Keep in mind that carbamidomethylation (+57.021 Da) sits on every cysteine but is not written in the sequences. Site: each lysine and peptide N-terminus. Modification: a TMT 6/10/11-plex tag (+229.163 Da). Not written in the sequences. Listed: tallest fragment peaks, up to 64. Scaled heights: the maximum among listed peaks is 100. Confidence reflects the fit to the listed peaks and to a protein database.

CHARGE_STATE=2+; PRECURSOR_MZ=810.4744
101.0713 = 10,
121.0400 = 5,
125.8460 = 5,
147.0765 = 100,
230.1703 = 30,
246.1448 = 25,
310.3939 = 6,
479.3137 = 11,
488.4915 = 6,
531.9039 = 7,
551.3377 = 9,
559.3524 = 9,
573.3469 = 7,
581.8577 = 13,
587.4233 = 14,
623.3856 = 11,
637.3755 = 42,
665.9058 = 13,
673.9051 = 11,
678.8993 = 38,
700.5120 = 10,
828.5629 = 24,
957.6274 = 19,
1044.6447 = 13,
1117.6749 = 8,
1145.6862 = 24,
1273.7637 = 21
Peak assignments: 147.0765: y1 +Q, 246.1448: y2 +V, 587.4233: b1 +K, 700.5120: b2 +L, 828.5629: b3 +Q, 957.6274: b4 +E, 1044.6447: b5 +S, 1145.6862: b6 +T, 573.3469: b6++, 1273.7637: b7 +Q, 637.3755: b7++, 678.8993: b8-H2O++, 101.0713: imm(Q), 230.1703: whole tag
Candidate peptides:
1. KLQESTQTVQ (prob. 0.99)
PTMs: only the fixed ones; Precursor error: +2.9 ppm; Bond coverage: 9 of 9; Cleavage: one end was not made by the enzyme; Order taken from the database: none

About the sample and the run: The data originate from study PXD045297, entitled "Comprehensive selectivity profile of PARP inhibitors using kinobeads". Sampled organism(s): Homo sapiens. Sample details: material: lysate mix of HEK293, K-562, HepG2 cells and placenta; method: kinobeads pull-down, TMT labelled. Digestion of the proteins employed trypsin.